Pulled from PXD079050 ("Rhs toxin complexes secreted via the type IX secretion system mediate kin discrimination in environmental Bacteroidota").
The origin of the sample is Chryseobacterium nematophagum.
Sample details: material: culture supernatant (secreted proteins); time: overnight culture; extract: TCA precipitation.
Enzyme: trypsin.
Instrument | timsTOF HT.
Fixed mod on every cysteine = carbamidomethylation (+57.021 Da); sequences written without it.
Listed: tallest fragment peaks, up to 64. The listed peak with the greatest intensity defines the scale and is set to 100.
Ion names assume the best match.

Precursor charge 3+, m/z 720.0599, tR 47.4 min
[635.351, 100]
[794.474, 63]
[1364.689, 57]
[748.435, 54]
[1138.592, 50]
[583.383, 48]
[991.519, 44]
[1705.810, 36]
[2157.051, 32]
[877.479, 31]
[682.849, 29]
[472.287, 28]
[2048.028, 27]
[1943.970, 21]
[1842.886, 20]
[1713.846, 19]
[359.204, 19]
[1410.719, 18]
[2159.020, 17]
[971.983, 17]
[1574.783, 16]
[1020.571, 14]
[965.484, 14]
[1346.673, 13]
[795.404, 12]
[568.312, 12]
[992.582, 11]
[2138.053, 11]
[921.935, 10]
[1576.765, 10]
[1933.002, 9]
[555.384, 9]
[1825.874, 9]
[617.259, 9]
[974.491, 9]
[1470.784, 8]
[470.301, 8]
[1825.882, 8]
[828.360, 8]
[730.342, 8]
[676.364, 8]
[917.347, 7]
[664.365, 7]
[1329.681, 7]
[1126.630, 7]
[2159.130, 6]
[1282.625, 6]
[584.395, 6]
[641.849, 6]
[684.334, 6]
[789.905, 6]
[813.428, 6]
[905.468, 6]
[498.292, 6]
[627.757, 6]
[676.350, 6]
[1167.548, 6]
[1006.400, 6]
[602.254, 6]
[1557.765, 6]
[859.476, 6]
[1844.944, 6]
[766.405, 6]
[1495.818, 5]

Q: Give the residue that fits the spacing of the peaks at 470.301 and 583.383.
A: Observed 113.082, residue mass 113.084, matched to leucine or isoleucine (L/I).

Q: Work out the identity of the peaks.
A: 359.20 -> y3 +SPR, 472.29 -> y4 +L, 635.35 -> y5 +Y, 748.44 -> y6 +I, 877.48 -> y7 +E, 991.52 -> y8 +N, 1138.59 -> y9 +F, 1364.69 -> y11 +PE, 682.85 -> y11(2+), 470.30 -> b4, 583.38 -> b5 +I, 794.47 -> b7 +PN, 1020.57 -> b9 +PE, 1410.72 -> b12 +FNE, 859.48 -> y7-18, 974.49 -> y8-17, 1346.67 -> y11-18, 1557.77 -> y13-18, 555.38 -> a5, 992.58 -> a9, 617.26 -> PEFNE internal, 730.34 -> PEFNEI internal

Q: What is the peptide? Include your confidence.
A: LIKDIPNPEFNEIYLSPR (confidence 0.99)

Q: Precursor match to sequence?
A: Theoretical m/z = 720.0563, thus error = +5.0 ppm.

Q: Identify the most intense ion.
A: Identity of m/z 635.351: y5 - the last 5 residues (YLSPR), charge 1+.

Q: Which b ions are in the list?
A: b4, b5, b7, b9 and b12.